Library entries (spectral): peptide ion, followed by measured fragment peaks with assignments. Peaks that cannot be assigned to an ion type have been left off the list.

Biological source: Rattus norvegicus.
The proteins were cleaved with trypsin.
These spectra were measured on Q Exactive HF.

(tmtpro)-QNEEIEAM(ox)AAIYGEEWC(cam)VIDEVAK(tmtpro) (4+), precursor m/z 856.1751
[136.076:8] imm. Y
[159.092:16] imm. W
[219.080:13] int AM(ox)
[229.118:5] int ID
[243.134:6] int EI
[245.077:6] int DE
[290.117:11] int AM(ox)A
[305.215:9] tag ion
[348.122:9] int EAM(ox)
[451.320:72] y1+
[479.177:6] int YGEE
[522.357:100] y2+
[621.426:30] y3+
[676.358:12] b3+
[750.469:16] y4+
[805.402:74] b4+
[865.496:36] y5+
[918.485:75] b5+
[978.580:23] y6+
[1029.517:6] b6-H2O+
[1047.528:93] b6+
[1077.652:9] y7+
[1100.553:12] b7-H2O+
[1118.566:95] b7+
[1237.682:7] y8+
[1247.590:7] b8-H2O+
[1265.601:67] b8+
[1272.641:6] b9-CH4SO+
[1336.639:46] b9+
[1343.677:7] b10-CH4SO+
[1407.676:36] b10+
[1520.760:16] b11+
Reliability: confident

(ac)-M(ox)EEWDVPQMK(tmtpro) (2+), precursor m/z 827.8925
[159.092:6] imm. W
[162.058:1] a1+
[190.053:33] b1+
[226.119:4] int PQ
[231.098:3] int EE-CO
[241.082:4] int EE-H2O
[255.098:4] b2-CH4SO+
[259.092:22] int EE
[302.113:7] int WD
[305.214:3] tag ion
[319.096:15] b2+
[384.140:3] b3-CH4SO+
[413.146:3] int EWD-H2O
[420.143:3] a3+
[427.161:4] int EEW-H2O
[430.128:2] b3-H2O+
[431.157:2] int EWD
[445.172:3] int EEW
[448.138:17] b3+
[451.320:14] y1+
[560.199:9] int EEWD
[570.220:3] b4-CH4SO+
[582.360:16] y2+
[634.218:6] b4+
[685.247:4] b5-CH4SO+
[693.392:3] y3-NH3+
[710.419:6] y3+
[731.234:2] b5-H2O+
[749.245:3] b5+
[784.315:3] b6-CH4SO+
[789.461:1] y4-H2O+
[807.471:100] y4+
[906.540:5] y5+
[1021.567:4] y6+
[1207.645:1] y7+
Reliability: confident

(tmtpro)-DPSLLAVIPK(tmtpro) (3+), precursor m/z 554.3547
[185.128:1] int LA
[305.214:3] tag ion
[420.241:12] b1+
[451.320:15] y1+
[548.373:100] y2+
[586.315:15] b3-H2O+
[604.326:16] b3+
[661.457:6] y3+
[689.415:5] a4+
[699.399:19] b4-H2O+
[717.410:98] b4+
[760.525:1] y4+
[802.499:1] a5+
[830.494:34] b5+
[873.536:2] a6+
[901.531:34] b6+
[1000.600:8] b7+
Reliability: confident

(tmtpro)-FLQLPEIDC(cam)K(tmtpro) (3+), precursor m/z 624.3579
[120.081:15] imm. F
[199.108:17] int PE-CO
[227.103:35] int PE
[229.118:2] int ID
[242.150:2] int LQ
[305.215:12] tag ion
[340.187:7] int LPE
[424.288:7] a1+
[451.320:32] y1+
[452.283:41] b1+
[455.213:8] int PEID
[537.372:3] a2+
[565.367:41] b2+
[611.351:34] y2+
[665.431:11] a3+
[693.426:100] b3+
[708.368:2] y3-H2O+
[726.378:47] y3+
[778.515:10] a4+
[789.482:2] b4-NH3+
[806.510:47] b4+
[839.462:20] y4+
[950.494:5] y5-H2O+
[968.504:8] y5+
[1004.611:2] a6+
[1032.605:12] b6+
[1047.545:4] y6-H2O+
[1065.557:28] y6+
Reliability: confident